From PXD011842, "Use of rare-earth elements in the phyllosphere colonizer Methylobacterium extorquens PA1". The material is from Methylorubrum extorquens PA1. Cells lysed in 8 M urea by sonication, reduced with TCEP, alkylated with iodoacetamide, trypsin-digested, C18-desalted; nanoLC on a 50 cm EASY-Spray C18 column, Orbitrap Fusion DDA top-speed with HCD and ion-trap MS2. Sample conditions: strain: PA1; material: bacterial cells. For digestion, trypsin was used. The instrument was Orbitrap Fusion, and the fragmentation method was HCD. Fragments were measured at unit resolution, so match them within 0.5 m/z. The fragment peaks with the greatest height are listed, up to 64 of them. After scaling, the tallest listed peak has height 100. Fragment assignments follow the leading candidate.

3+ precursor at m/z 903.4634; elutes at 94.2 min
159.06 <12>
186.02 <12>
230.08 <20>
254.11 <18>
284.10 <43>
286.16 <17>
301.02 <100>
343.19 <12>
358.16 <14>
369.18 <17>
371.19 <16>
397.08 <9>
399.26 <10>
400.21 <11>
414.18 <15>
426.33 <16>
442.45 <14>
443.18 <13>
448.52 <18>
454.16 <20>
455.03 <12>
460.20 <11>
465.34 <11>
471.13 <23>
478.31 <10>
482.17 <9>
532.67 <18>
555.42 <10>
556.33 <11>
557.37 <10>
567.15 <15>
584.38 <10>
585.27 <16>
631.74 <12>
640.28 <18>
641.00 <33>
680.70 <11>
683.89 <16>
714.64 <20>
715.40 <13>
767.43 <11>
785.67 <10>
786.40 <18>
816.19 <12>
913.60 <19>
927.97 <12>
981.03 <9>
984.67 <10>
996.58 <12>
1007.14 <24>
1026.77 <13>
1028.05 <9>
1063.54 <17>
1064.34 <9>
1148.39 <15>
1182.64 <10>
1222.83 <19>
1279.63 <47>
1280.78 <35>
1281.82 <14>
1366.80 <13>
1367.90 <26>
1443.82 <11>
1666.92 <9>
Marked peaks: 284.10 [y2 +HK]; 399.26 [y3 +D]; 585.27 [y5 +SV]; 913.60 [y8 +QAE]; 1182.64 [y11 +GVI]; 1279.63 [y12 +P]; 640.28 [y12++]; 1366.80 [y13 +S]; 683.89 [y13++]; 1063.54 [y19++]; 1148.39 [y21++ +GI]; 186.02 [b2 +AN]; 301.02 [b3 +D]; 414.18 [b4 +L]; 471.13 [b5 +G]; 584.38 [b6 +I]; 767.43 [y7-H2O]; 397.08 [b4-NH3]; 454.16 [b5-NH3]; 443.18 [a5]; 556.33 [a6 or y15+++]; 567.15 [b6-NH3 or y5-H2O]; 159.06 [W immonium]; 1280.78 [y12 isotope]
Top candidate: ANDLGIIC[Carbamidomethyl]SVWLSPGVIQAESVDHK (99%)
Monoisotopic mass: 2707.3640 Da
Matched intensity: 47%
Backbone bonds with an ion: 12 of 24
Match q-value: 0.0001
Protein match: Formaldehyde-activating enzyme (KEC54_17400, A0AAX3W9U8)
Residues: 111-135
Protein's organism: Methylorubrum extorquens
Observed mass: 2707.368 Da
Order not shown by the fragments: A1-N2, I7-L12, G15-I17, Q18-E20, S21-V22, H24-K25